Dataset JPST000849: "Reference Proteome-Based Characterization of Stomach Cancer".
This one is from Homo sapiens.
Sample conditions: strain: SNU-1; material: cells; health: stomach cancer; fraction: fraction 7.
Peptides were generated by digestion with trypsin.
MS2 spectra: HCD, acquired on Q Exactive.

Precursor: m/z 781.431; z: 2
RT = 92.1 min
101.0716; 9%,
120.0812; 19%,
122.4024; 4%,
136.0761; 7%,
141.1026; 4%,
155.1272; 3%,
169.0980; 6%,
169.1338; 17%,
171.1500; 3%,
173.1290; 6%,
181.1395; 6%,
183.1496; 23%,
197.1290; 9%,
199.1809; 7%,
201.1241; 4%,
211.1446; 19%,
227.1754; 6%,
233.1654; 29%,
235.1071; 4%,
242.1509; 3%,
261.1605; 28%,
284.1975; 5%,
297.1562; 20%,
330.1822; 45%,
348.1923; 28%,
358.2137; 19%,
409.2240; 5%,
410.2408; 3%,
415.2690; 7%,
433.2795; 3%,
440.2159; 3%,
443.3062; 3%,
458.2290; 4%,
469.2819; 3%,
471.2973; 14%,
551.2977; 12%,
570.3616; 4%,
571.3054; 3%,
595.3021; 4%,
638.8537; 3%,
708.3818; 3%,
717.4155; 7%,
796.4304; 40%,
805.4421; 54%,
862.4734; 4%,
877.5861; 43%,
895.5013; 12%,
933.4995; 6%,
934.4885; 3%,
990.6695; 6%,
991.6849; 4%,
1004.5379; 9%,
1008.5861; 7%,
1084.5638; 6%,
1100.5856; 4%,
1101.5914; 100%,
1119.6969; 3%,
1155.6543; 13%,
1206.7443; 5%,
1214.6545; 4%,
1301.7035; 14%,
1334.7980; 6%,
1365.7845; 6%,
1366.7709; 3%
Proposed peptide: LFSLPAQPLWNNR[Label:13C(6)] (99%)
Mods: a heavy SILAC label on R13
Chemical formula: C67[13C]6H110N20O18
Bond coverage: 10 of 12
Organism: Homo sapiens
Neutral mass: 1560.847 Da
Identified fragments:
101.0716,Imm-Q
120.0812,Imm-F
141.1026,internal PA-CO
169.0980,internal PA
173.1290,internal SL-CO
181.1395,y1
183.1496,internal LP-CO
201.1241,internal SL
211.1446,internal LP
233.1654,a2
235.1071,internal FS
261.1605,b2
297.1562,internal PAQ
330.1822,b3-H2O
348.1923,b3
409.2240,y3
410.2408,internal LPAQ
551.2977,y9++
595.3021,y4
708.3818,y5
805.4421,y6
933.4995,y7
1004.5379,y8
1084.5638,y9-NH3
1101.5914,y9
1301.7035,y11